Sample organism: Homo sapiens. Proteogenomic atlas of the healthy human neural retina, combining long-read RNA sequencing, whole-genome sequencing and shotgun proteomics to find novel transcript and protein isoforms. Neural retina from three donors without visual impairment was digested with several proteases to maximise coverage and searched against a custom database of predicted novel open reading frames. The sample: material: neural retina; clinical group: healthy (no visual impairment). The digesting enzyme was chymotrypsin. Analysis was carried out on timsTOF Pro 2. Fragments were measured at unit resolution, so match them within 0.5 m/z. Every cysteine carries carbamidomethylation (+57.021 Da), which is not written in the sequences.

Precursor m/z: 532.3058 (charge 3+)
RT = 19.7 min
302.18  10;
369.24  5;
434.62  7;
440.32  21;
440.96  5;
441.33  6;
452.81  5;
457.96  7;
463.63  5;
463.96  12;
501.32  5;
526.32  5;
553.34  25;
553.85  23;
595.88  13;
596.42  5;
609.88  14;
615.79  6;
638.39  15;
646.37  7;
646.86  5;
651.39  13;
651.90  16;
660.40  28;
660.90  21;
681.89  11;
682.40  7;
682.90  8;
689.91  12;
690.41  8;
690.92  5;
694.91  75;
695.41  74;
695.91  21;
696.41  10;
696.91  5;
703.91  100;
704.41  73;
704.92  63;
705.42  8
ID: RIVAPPGGRSNITSLG
Estimated probability: 0.90
Formula: C68H119N23O21
Calculated monoisotopic mass: 1593.8951 Da
Explained intensity: 37%
Source protein: Dihydropyrimidinase-related protein 1 (CRMP1, Q14194)
Protein positions: 557-572
Protein's organism: Homo sapiens
Order not fixed by the main ion series: R1-V3, P5-N11, L15-G16
What each peak is:
302.18  10 = ?;
369.24  5 = b3;
434.62  7 = ?;
440.32  21 = b4;
440.96  5 = ?;
441.33  6 = ?;
452.81  5 = ?;
457.96  7 = ?;
463.63  5 = ?;
463.96  12 = ?;
501.32  5 = ?;
526.32  5 = ?;
553.34  25 = b11++;
553.85  23 = ?;
595.88  13 = ?;
596.42  5 = ?;
609.88  14 = b12++;
615.79  6 = ?;
638.39  15 = ?;
646.37  7 = ?;
646.86  5 = ?;
651.39  13 = b13-H2O++;
651.90  16 = ?;
660.40  28 = b13++;
660.90  21 = ?;
681.89  11 = ?;
682.40  7 = ?;
682.90  8 = ?;
689.91  12 = ?;
690.41  8 = ?;
690.92  5 = ?;
694.91  75 = b14-H2O++;
695.41  74 = ?;
695.91  21 = ?;
696.41  10 = ?;
696.91  5 = ?;
703.91  100 = b14++;
704.41  73 = ?;
704.92  63 = ?;
705.42  8 = ?